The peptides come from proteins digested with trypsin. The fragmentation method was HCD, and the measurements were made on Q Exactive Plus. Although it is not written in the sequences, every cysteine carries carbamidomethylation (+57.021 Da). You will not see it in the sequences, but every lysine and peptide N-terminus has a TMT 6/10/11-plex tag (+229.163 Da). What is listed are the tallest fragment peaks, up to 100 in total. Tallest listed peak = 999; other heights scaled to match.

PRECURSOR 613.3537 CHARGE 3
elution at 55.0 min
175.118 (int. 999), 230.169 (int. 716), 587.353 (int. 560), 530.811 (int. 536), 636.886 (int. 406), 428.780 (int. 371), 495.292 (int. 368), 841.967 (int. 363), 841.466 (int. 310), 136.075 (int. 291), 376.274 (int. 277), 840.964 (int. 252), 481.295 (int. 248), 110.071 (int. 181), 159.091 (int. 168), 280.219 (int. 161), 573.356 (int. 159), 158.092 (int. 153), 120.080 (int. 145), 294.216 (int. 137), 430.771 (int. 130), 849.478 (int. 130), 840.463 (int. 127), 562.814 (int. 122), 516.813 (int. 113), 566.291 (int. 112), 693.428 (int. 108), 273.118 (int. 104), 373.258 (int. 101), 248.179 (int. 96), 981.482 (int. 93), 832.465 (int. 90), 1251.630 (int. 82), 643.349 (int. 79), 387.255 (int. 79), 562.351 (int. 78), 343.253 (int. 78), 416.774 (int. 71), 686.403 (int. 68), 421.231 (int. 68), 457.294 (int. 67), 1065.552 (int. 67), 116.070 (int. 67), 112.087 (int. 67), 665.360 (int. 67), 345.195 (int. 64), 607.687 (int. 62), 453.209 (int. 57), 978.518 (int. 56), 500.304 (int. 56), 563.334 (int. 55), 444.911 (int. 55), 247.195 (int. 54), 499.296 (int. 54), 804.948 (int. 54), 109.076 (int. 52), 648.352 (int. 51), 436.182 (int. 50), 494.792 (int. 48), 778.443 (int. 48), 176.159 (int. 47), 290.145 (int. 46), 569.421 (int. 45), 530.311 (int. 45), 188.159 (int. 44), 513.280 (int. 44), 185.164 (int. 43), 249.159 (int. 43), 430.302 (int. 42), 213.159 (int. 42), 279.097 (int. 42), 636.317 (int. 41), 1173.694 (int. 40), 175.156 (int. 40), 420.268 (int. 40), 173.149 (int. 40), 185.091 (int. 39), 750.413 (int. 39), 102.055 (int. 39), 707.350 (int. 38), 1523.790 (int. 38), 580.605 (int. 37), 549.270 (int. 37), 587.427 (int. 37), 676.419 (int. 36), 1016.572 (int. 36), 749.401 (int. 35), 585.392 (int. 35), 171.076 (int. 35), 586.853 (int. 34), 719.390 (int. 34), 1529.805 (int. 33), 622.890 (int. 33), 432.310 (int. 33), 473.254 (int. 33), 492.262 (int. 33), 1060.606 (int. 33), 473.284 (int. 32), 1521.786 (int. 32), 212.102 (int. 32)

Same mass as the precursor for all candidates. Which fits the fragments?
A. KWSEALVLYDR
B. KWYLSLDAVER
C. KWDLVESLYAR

KWSEALVLYDR, option A.

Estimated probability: 99%
Peak identities: 175.118 [y1 +R]; 290.145 [y2 +D]; 453.209 [y3 +Y]; 566.291 [y4 +L]; 665.360 [y5 +V]; 778.443 [y6 +L]; 849.478 [y7 +A]; 978.518 [y8 +E]; 1065.552 [y9 +S]; 1251.630 [y10 +W]; 587.427 [b1 +K]; 294.216 [b1^2+]; 387.255 [b2^2+ +W]; 430.771 [b3^2+ +S]; 495.292 [b4^2+ +E]; 1060.606 [b5 +A]; 530.811 [b5^2+]; 1173.694 [b6 +L]; 587.353 [b6^2+]; 636.886 [b7^2+ +V]; 693.428 [b8^2+ +L]; 832.465 [b10^2+ +YD]; 158.092 [y1-17]; 273.118 [y2-17]; 436.182 [y3-17]; 549.270 [y4-17]; 185.164 [internal LV-28]; 213.159 [internal LV]; 279.097 [internal YD]; 102.055 [imm E]; 112.087 [imm R-17]; 136.075 [imm Y]; 159.091 [imm W]; 230.169 [intact tag]